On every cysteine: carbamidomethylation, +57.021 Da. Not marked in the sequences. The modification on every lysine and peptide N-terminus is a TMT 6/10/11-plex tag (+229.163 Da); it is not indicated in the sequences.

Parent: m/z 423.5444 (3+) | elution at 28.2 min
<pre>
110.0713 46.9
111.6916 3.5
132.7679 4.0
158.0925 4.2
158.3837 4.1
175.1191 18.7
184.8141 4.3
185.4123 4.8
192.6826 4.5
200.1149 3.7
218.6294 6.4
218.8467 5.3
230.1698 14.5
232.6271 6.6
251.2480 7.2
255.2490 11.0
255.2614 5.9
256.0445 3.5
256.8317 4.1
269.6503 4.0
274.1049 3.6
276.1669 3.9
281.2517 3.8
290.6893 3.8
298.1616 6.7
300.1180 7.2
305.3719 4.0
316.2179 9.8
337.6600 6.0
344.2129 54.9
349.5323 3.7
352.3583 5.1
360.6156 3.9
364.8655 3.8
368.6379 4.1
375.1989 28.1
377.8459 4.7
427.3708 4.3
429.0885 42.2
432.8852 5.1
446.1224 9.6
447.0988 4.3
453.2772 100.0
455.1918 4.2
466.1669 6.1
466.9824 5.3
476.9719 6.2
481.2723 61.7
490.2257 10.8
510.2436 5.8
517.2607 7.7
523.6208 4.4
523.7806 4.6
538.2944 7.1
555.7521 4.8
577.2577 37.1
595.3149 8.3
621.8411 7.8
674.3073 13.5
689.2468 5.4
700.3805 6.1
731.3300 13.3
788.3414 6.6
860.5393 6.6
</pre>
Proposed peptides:
* NHGGPSDAER, probability 99%
Mods: only the fixed ones; Precursor mass error: +0.4 ppm; Explained intensity: 64%; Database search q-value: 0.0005; Organism: Cyprinodon variegatus; Neutral mass: 1267.611 Da
Matched peaks: y1 (175.1191) | y3 (375.1989) | y4 (490.2257) | y5 (577.2577) | y6 (674.3073) | y6++ (337.6600) | y7 (731.3300) | b1 (344.2129) | b2 (481.2723) | b3 (538.2944) | b3++ (269.6503) | b4 (595.3149) | b4++ (298.1616) | y1-NH3 (158.0925) | b2-NH3++ (232.6271) | a1 (316.2179) | a2 (453.2772) | internal SDA (274.1049) | internal PSD (300.1180) | immonium H (110.0713) | whole tag (230.1698)

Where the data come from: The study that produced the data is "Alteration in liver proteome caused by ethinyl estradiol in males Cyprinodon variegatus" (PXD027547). Organism: Cyprinodon variegatus. Recorded for this sample: run type: fraction series; material: liver; sex: male; TMT mix: 5 ethinyl estradiol 100 ng/L pools and 5 solvent control (DMSO) pools; time: 7 days exposure. The enzyme used for digestion was trypsin. MS instrument: LTQ Orbitrap Elite.